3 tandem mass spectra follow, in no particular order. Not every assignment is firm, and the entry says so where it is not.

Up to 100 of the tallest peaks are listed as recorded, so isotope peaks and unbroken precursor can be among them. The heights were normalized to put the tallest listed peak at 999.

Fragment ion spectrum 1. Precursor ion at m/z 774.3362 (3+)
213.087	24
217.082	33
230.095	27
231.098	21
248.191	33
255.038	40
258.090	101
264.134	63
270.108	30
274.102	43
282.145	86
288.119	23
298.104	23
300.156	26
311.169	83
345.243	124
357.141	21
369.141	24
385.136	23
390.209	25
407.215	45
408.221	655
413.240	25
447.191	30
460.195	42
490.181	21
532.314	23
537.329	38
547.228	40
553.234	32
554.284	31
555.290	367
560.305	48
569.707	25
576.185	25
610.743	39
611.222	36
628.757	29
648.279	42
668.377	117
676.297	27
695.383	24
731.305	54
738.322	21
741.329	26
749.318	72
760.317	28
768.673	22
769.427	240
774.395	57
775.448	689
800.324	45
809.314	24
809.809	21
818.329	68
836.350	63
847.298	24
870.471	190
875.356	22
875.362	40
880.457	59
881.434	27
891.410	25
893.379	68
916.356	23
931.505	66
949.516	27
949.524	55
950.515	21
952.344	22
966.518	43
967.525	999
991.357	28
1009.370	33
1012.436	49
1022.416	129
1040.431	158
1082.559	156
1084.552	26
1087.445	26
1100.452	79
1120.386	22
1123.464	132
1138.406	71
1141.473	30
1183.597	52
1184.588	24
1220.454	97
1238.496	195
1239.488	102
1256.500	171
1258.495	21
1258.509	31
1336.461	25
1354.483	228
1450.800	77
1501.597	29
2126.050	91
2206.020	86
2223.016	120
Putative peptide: SS[+79.9663]PSHSTTSGETDPTTIFPC[+57.0215]K[+4.0251] 80% / S[+79.9663]SPSHSTTSGETDPTTIFPC[+57.0215]K[+4.0251] 15%
The peaks do not settle the modification site.
Peak identities, assuming the first: {"213.087": "int DP", "217.082": "int TD", "230.095": "int PC[+57.0215]-CO", "231.098": "int ET", "255.038": "b2", "258.090": "int PC[+57.0215]", "270.108": "int GET-H2O", "274.102": "int SGE", "282.145": "int PTT-H2O", "288.119": "int GET", "300.156": "int PTT", "311.169": "y2", "390.209": "y3-H2O", "408.221": "y3", "413.240": "int PTTI", "555.290": "y4", "560.305": "int PTTIF", "569.707": "b11 2+", "576.185": "b5", "611.222": "b12-H2O 2+", "628.757": "b13-H3PO4 2+", "668.377": "y5", "769.427": "y6", "847.298": "b8-H2O", "870.471": "y7", "949.516": "y8-H2O", "950.515": "y8-H2O isotope", "952.344": "b9", "967.525": "y8", "991.357": "b10-H2O", "1009.370": "b10", "1040.431": "b11-H3PO4", "1082.559": "y9", "1120.386": "b11-H2O", "1138.406": "b11", "1141.473": "b12-H3PO4", "1183.597": "y10", "1256.500": "b13-H3PO4", "1336.461": "b13-H2O", "1354.483": "b13"}

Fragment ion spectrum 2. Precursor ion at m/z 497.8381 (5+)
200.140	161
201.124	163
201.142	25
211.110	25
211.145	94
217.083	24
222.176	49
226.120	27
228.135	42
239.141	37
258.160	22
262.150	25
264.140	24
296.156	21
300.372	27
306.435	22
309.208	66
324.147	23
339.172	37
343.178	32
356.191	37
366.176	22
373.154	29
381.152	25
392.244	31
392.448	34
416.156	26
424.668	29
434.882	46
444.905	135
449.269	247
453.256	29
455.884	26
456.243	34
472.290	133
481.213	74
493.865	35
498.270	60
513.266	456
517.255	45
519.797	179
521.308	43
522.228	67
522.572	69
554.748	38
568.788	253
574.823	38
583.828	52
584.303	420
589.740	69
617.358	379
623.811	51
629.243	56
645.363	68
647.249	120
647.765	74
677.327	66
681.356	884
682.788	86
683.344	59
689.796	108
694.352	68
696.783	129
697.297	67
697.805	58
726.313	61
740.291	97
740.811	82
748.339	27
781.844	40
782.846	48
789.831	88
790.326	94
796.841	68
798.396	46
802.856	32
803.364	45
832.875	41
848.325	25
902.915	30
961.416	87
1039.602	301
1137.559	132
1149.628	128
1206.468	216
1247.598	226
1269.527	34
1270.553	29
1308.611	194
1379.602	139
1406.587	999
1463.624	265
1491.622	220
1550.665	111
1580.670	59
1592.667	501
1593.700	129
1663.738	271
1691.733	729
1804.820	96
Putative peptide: LSSESHHGGS[+79.9663]PIHWVLPAGM[+15.9949]SAK[+4.0251] 65% / LSSES[+79.9663]HHGGSPIHWVLPAGM[+15.9949]SAK[+4.0251] 20% / LSS[+79.9663]ESHHGGSPIHWVLPAGM[+15.9949]SAK[+4.0251] 15%
The peaks do not settle the modification site.
Peak identities, assuming the first: {"201.124": "b2", "211.145": "int PI", "217.083": "int SE", "222.176": "y2", "226.120": "int PAG", "309.208": "y3", "324.147": "int HW", "373.154": "int PAGM[+15.9949]", "392.244": "y4-CH4SO", "449.269": "y5-CH4SO", "456.243": "y4", "481.213": "b10-H3PO4 2+", "513.266": "y5", "584.303": "y6", "617.358": "y7-CH4SO", "681.356": "y7", "796.841": "b14 2+", "902.915": "b16 2+", "961.416": "b10-H3PO4", "1137.559": "y22-H3PO4 2+", "1269.527": "b12", "1308.611": "b13-H3PO4", "1406.587": "b13", "1592.667": "b14", "1663.738": "a15", "1691.733": "b15", "1804.820": "b16"}

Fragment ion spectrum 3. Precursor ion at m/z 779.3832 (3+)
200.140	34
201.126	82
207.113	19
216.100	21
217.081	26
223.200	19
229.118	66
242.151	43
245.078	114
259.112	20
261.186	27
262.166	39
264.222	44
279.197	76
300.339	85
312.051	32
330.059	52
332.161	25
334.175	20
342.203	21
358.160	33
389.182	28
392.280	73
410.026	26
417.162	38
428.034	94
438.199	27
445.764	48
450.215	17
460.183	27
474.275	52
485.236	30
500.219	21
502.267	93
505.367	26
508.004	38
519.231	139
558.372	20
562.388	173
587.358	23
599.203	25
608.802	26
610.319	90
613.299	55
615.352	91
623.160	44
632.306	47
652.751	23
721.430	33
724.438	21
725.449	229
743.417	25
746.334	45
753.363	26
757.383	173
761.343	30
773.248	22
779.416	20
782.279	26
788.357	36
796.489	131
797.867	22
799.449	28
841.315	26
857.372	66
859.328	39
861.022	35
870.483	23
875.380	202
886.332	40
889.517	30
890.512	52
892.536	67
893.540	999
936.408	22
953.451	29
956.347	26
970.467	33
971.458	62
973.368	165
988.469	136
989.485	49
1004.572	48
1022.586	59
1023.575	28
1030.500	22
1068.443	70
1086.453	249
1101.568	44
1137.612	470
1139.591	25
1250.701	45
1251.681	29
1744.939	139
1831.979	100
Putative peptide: SLSQS[+79.9663]FENLLDEPAYGLIQK[+4.0251] 65% / SLS[+79.9663]QSFENLLDEPAYGLIQK[+4.0251] 30% / S[+79.9663]LSQSFENLLDEPAYGLIQK[+4.0251] 5%
The peaks do not settle the modification site.
Peak identities, assuming the first: {"201.126": "b2", "216.100": "int SQ", "217.081": "int DE-CO", "229.118": "int LD", "242.151": "int IQ", "245.078": "int DE", "261.186": "y2-H2O", "262.166": "y2-NH3", "279.197": "y2", "332.161": "int PAY", "334.175": "int YGL", "342.203": "int LLD", "358.160": "int LDE", "389.182": "int PAYG", "392.280": "y3", "485.236": "b5-H3PO4", "502.267": "int PAYGL", "505.367": "y4", "562.388": "y5", "615.352": "int PAYGLI", "632.306": "b6-H3PO4", "725.449": "y6", "761.343": "b7-H3PO4", "796.489": "y7", "841.315": "b7-H2O", "859.328": "b7", "893.540": "y8", "956.347": "b8-NH3", "973.368": "b8", "988.469": "b9-H3PO4", "1004.572": "y9-H2O", "1022.586": "y9", "1068.443": "b9-H2O", "1086.453": "b9", "1101.568": "b10-H3PO4", "1137.612": "y10", "1250.701": "y11"}

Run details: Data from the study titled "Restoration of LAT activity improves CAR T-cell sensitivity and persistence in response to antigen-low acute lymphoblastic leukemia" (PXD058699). Species sampled: Homo sapiens. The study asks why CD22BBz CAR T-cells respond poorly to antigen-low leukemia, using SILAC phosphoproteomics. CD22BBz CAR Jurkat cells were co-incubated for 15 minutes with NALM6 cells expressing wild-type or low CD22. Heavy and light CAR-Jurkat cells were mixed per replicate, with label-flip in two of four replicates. The enzyme used for digestion was trypsin. The data come from Q Exactive HF-X. Note that fragments of known charge are reported as if singly charged.